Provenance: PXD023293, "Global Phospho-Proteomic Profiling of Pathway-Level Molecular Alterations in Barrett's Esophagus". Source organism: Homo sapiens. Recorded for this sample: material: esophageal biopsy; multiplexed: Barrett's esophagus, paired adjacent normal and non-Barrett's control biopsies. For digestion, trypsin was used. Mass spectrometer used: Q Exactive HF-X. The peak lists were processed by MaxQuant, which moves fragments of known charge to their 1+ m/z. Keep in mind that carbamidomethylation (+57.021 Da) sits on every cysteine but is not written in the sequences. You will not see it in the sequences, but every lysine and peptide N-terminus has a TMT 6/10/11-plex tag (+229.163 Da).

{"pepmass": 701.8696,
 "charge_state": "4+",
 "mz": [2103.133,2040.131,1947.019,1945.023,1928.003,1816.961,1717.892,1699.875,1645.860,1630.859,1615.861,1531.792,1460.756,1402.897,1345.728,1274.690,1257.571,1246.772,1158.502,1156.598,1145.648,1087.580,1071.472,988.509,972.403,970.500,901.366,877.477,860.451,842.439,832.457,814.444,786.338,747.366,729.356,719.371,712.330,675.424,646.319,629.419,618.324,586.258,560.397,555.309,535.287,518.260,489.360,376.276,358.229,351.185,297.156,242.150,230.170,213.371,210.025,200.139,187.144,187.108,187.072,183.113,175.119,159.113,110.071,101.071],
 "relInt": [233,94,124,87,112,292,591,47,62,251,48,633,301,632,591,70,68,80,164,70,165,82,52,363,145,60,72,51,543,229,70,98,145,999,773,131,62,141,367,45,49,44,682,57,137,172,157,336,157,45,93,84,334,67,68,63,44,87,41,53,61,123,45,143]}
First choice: QCQTLQVSVADAEQRGEN(deam)ALK [confident]
Mods: deamidation on N18; Formula: C111[13C]8H200N32[15N]2O41S; Theoretical neutral mass: 2803.4540 Da; Error: -1.7 ppm; Explained intensity: 76%; Cleavages seen: 17 of 20; From protein: Keratin, type II cytoskeletal 4 (KRT4, P19013); Position in protein: 375-395; Observed mass: 2803.449 Da
Fragment annotation:
* 101.071 = Imm-Q
* 159.113 = internal VS-CO
* 187.072 = internal AD
* 187.108 = internal VS
* 230.170 = cleaved tag
* 242.150 = internal LQ
* 358.229 = b1
* 376.276 = y1
* 489.360 = y2
* 518.260 = b2
* 560.397 = y3
* 618.324 = a3
* 646.319 = b3
* 675.424 = y4
* 719.371 = a4
* 729.356 = b4-H2O
* 747.366 = b4
* 832.457 = a5
* 842.439 = b5-H2O
* 860.451 = b5
* 970.500 = b6-H2O
* 988.509 = b6
* 1087.580 = b7
* 1145.648 = y8
* 1156.598 = b8-H2O
* 1274.690 = y9
* 1345.728 = y10
* 1460.756 = y11
* 1531.792 = y12
* 1630.859 = y13
* 1699.875 = y14-H2O
* 1717.892 = y14
* 1816.961 = y15
* 1928.003 = y16-NH3
* 1945.023 = y16